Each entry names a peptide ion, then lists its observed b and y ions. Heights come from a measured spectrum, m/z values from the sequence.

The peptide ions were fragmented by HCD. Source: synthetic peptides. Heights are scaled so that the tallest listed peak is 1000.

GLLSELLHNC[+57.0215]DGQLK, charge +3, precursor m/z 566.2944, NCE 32
{147.113, 90} "y1" / {171.113, 230} "b2" /
{260.197, 90} "y2" / {284.197, 50} "b3" /
{371.229, 20} "b4" / {445.277, 110} "y4" /
{486.222, 240} "y8^2" / {542.764, 110} "y9^2" /
{599.306, 180} "y10^2" / {655.314, 50} "b12^2" /
{663.827, 220} "y11^2" / {707.343, 1000} "y12^2" /
{720.334, 70} "y6" / {763.885, 760} "y13^2" /
{834.377, 220} "y7" / {971.436, 290} "y8" /
{1084.520, 90} "y9" / {1197.604, 10} "y10"

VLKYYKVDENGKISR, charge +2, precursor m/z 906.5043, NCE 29
{175.119, 71} "y1" / {213.160, 143} "b2" /
{262.151, 71} "y2" / {341.255, 214} "b3" /
{375.235, 71} "y3" / {504.318, 714} "b4" /
{560.352, 286} "y5" / {654.849, 143} "y11^2" /
{667.381, 357} "b5" / {674.394, 143} "y6" /
{736.381, 357} "y12^2" / {795.476, 143} "b6" /
{800.428, 1000} "y13^2" / {803.437, 357} "y7" /
{856.970, 286} "y14^2" / {894.545, 214} "b7" /
{918.464, 571} "y8" / {1009.572, 143} "b8" /
{1017.532, 786} "y9" / {1145.627, 643} "y10" /
{1308.691, 714} "y11" / {1309.679, 357} "b11" /
{1471.754, 500} "y12"

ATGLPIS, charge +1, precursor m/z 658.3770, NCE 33
{173.092, 50} "b2" / {219.134, 70} "y2" /
{230.114, 120} "b3" / {316.187, 1000} "y3" /
{343.198, 70} "b4" / {429.271, 20} "y4" /
{440.250, 70} "b5" / {553.334, 30} "b6"

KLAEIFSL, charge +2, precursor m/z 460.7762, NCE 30
{132.102, 630} "y1" / {219.134, 1000} "y2" /
{242.186, 30} "b2" / {313.223, 40} "b3" /
{351.713, 10} "b6^2" / {366.202, 80} "y3" /
{395.229, 60} "b7^2" / {442.266, 140} "b4" /
{555.350, 530} "b5" / {702.419, 510} "b6" /
{789.451, 330} "b7"

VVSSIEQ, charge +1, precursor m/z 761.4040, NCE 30
{147.076, 820} "y1" / {199.144, 526} "b2" /
{276.119, 231} "y2" / {286.176, 269} "b3" /
{373.208, 654} "b4" / {389.203, 218} "y3" /
{486.292, 564} "b5" / {563.267, 244} "y5" /
{615.335, 1000} "b6"

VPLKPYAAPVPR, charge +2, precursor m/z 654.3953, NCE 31
{197.128, 130} "b2" / {272.172, 10} "y2" /
{310.213, 80} "b3" / {435.745, 30} "y8^2" /
{438.307, 90} "b4" / {468.293, 30} "y4" /
{499.793, 110} "y9^2" / {539.330, 30} "y5" /
{604.861, 120} "y11^2" / {610.367, 30} "y6" /
{773.430, 40} "y7" / {870.483, 1000} "y8" /
{998.578, 70} "y9" / {1111.662, 70} "y10" /
{1208.715, 20} "y11"

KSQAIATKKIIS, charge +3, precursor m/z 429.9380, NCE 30
{106.050, 465} "y1" / {216.134, 70} "b2" /
{219.134, 233} "y2" / {264.661, 23} "b5^2" /
{294.708, 23} "y5^2" / {344.193, 140} "b3" /
{345.231, 140} "y6^2" / {380.750, 209} "y7^2" /
{415.230, 1000} "b4" / {437.292, 47} "y8^2" /
{460.313, 186} "y4" / {472.811, 93} "y9^2" /
{478.798, 256} "b9^2" / {528.314, 512} "b5" /
{535.340, 349} "b10^2" / {536.840, 70} "y10^2" /
{580.356, 535} "y11^2" / {588.408, 186} "y5" /
{591.882, 140} "b11^2" / {599.351, 140} "b6" /
{689.456, 163} "y6" / {700.399, 23} "b7" /
{760.493, 302} "y7" / {828.494, 116} "b8" /
{873.577, 70} "y8" / {944.614, 70} "y9"

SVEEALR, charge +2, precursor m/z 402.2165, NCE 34
{175.119, 254} "y1" / {187.108, 179} "b2" /
{288.203, 60} "y2" / {359.240, 254} "y3" /
{488.283, 284} "y4" / {617.325, 1000} "y5" /
{716.394, 15} "y6"

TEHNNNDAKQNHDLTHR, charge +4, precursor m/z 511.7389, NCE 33
{175.119, 500} "y1" / {207.116, 20} "y3^2" /
{231.098, 180} "b2" / {263.658, 20} "y4^2" /
{298.625, 20} "b5^2" / {312.178, 200} "y2" /
{321.172, 80} "y5^2" / {355.646, 20} "b6^2" /
{368.156, 230} "b3" / {383.535, 70} "y9^3" /
{389.701, 220} "y6^2" / {407.215, 490} "y10^3" /
{413.160, 90} "b7^2" / {413.226, 700} "y3" /
{445.557, 50} "y11^3" / {446.723, 160} "y7^2" /
{468.540, 20} "b12^3" / {506.882, 210} "b13^3" /
{510.752, 260} "y8^2" / {521.585, 50} "y13^3" /
{526.310, 1000} "y4" / {559.600, 150} "y14^3" /
{574.800, 490} "y9^2" / {576.755, 50} "b10^2" /
{596.242, 170} "b5" / {605.286, 620} "y15^3" /
{610.318, 430} "y10^2" / {633.777, 80} "b11^2" /
{641.337, 840} "y5" / {667.832, 210} "y11^2" /
{710.285, 50} "b6" / {724.853, 90} "y12^2" /
{759.819, 20} "b13^2" / {778.395, 150} "y6" /
{781.875, 90} "y13^2" / {825.312, 190} "b7" /
{838.896, 120} "y14^2" / {892.438, 160} "y7" /
{896.349, 50} "b8" / {1020.497, 70} "y8"

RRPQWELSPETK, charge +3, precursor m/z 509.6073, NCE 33
{147.113, 320} "y1" / {157.108, 10} "b2^2" /
{248.160, 480} "y2" / {313.210, 20} "b2" /
{427.225, 140} "b6^2" / {474.256, 60} "y4" /
{483.767, 80} "b7^2" / {527.283, 410} "b8^2" /
{561.288, 40} "y5" / {575.809, 40} "b9^2" /
{640.331, 1000} "b10^2" / {674.372, 20} "y6" /
{690.855, 110} "b11^2"